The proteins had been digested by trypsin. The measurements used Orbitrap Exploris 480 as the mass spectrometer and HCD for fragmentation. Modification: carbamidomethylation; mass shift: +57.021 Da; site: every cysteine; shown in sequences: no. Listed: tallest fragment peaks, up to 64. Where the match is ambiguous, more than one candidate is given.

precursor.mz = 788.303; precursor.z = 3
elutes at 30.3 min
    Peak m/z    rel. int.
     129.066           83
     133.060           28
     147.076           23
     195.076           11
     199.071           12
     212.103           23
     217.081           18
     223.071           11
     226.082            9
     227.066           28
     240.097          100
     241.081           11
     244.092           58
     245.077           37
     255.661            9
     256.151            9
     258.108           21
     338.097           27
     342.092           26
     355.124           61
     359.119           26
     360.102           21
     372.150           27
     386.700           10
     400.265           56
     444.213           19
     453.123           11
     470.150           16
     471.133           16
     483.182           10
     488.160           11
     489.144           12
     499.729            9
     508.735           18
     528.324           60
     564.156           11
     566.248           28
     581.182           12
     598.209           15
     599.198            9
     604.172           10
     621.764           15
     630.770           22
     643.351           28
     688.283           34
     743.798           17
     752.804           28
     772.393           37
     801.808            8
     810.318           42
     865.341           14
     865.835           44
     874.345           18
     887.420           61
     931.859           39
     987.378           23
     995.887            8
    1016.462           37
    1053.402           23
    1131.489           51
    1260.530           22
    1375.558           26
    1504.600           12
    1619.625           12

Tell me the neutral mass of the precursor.
In daltons, 2361.887, from (m/z − 1.00728) × 3.

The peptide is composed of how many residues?
A total of 19 residues.

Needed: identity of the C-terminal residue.
It is lysine (K).

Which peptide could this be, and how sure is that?
EQDQDQDEDEDEDEDQPRK (confidence 99%)

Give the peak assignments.
y3 400.265; y4 528.324; y5 643.351; y6 772.393; y6(2+) 386.700; y7 887.420; y7(2+) 444.213; y8 1016.462; y8(2+) 508.735; y9 1131.489; y9(2+) 566.248; y10 1260.530; y10(2+) 630.770; y11 1375.558; y11(2+) 688.283; y12 1504.600; y12(2+) 752.804; y13 1619.625; y13(2+) 810.318; y14(2+) 874.345; y15(2+) 931.859; y16(2+) 995.887; y17(2+) 1053.402; b2 258.108; y4-NH3(2+) 256.151; y8-H2O(2+) 499.729; y10-H2O(2+) 621.764; y12-H2O(2+) 743.798; y13-NH3(2+) 801.808; y14-H2O(2+) 865.341; y14-NH3(2+) 865.835; y16-NH3(2+) 987.378; b2-H2O 240.097; b2-NH3 241.081; b3-H2O 355.124; b4-H2O 483.182; b5-H2O 598.209; b5-NH3 599.198; int(DE-CO) 217.081; int(DE-H2O) 227.066; int(QD) 244.092; int(DE) 245.077; int(DED-H2O) 342.092; int(DQD) 359.119; int(DED) 360.102; int(QDQ) 372.150; int(DQDE) 488.160; int(DEDE) 489.144

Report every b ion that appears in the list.
b2.

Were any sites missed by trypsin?
1 missed, following R18.

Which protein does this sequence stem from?
Glycinin G4 (GY4, P02858, Glycine max), residues 332 to 350 (shared; other genes: 2).

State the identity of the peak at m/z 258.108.
The signal at m/z 258.108 corresponds to b2, namely the first 2 residues (EQ), charge 1+.